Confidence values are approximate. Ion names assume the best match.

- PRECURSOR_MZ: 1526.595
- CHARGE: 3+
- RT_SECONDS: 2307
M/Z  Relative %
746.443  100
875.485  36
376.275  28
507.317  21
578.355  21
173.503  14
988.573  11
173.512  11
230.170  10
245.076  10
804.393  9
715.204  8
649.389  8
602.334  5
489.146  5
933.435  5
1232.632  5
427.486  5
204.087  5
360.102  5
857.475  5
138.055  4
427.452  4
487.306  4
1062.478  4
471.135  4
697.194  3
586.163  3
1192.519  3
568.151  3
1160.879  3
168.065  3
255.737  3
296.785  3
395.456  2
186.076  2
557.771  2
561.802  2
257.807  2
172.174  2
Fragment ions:
  376.275 y1 +K[+229.1629]
  507.317 y2 +M
  578.355 y3 +A
  649.389 y4 +A
  746.443 y5 +P
  875.485 y6 +E
  988.573 y7 +I
  1232.632 y9 +DE
  487.306 b2 +K[+229.1629]E
  602.334 b3 +D
  804.393 b5 +SD
  933.435 b6 +E
  1062.478 b7 +E
  857.475 y6-H2O
  245.076 internal ED
  360.102 internal EDD
  489.146 internal EEDD
  230.170 intact tag
Proposed sequence: K[+229.1629]EDSDEEEDDDSEEDEEDDEDEDEDEDEIEPAAMK[+229.1629] 85%; [+229.1629]-KEDSDEEEDDDSEEDEEDDEDEDEDEDEIEPAAMK[+229.1629] 5%
Positional isomers that this scan does not fully resolve.
Formula: C174[13C]8H271N39[15N]2O94S; Calculated mass: 4576.7616 Da; Explained intensity: 76%; Cleavages seen: 13 of 34; Order not shown by the fragments: K1-E2, S4-D5, E8-E26, D27-E28

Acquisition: The specimen is from Homo sapiens. Peptides were generated by digestion with trypsin. The mass spectrometer used was LTQ Orbitrap, with HCD as the fragmentation method.